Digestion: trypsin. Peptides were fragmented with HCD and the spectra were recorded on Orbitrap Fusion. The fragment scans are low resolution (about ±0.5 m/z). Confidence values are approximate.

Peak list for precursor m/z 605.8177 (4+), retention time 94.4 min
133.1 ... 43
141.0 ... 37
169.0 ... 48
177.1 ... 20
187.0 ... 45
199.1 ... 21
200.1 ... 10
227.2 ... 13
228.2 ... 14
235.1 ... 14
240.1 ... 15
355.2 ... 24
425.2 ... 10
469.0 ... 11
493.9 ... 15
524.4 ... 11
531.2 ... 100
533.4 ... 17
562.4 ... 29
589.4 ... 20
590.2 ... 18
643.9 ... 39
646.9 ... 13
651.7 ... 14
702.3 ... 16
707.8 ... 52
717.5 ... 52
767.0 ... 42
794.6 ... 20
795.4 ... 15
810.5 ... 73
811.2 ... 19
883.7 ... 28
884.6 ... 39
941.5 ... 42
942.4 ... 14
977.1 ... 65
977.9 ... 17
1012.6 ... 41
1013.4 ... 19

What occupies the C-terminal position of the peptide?
Arginine (R).

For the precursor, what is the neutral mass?
2419.242 Da, obtained as 4 × (m/z − 1.00728).

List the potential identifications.
* EGLPAADFSVFYHLISIDRNR | 90%

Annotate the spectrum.
| m/z | ion |
|---|---|
| 493.9 | y8²⁺ |
| 562.4 | y9²⁺ |
| 643.9 | y10²⁺ |
| 717.5 | y11²⁺ |
| 767.0 | y12²⁺ |
| 810.5 | y13²⁺ |
| 941.5 | y15²⁺ |
| 977.1 | y16²⁺ |
| 651.7 | y16³⁺ |
| 1012.6 | y17²⁺ |
| 707.8 | y18³⁺ |
| 187.0 | b2 |
| 199.1 | b4²⁺ |
| 169.0 | b2-H2O |

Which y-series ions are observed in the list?
y8, y9, y10, y11, y12, y13, y15, y16, y17 and y18.